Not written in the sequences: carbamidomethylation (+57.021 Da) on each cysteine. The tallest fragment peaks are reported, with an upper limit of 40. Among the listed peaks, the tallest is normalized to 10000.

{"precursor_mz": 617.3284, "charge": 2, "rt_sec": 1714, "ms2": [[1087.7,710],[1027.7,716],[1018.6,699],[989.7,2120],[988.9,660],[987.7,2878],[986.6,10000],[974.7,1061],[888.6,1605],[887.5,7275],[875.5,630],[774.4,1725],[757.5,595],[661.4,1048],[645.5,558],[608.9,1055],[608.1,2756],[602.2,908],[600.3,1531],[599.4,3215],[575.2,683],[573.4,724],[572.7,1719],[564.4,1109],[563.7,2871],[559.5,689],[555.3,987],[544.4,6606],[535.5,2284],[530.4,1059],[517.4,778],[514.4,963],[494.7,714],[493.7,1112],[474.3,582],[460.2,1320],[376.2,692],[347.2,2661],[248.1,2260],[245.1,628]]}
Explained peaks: y(3) +TGA = 248.1 | y(4) +V = 347.2 | y(5) +I = 460.2 | y(9) = 875.5 | y(10) +N = 989.7 | b(2) +ML = 245.1 | b(4) +ND = 474.3 | b(5) +K = 602.2 | b(7) +TA = 774.4 | b(8) +I = 887.5 | b(9) +V = 986.6 | b(9)++ = 493.7 | b(10) +T = 1087.7 | b(10)++ = 544.4 | b(7)-NH3 = 757.5 | b(8) M+1 = 888.6 | b(9) M+1 = 987.7
Suggested sequence: MLNDKTAIVTGA
Match probability: 99%
Lower-ranked matches: none
Mods: none | Cleavages seen: 8 of 11 | Order not shown by the fragments: M1-L2, T6-A7, G11-A12

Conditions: organism=Bacillus subtilis subsp. subtilis str. 168. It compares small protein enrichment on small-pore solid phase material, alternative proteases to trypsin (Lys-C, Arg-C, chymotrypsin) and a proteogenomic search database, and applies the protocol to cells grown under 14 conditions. The sample: strain: 168 trp+; material: cells (intracellular proteins); extract: Arg-C digest; method: LTQ Orbitrap Elite, CID. Enzyme used for proteolysis: trypsin. Peptide fragmentation: CID. Low-resolution MS/MS; allow 0.5 m/z on fragment masses.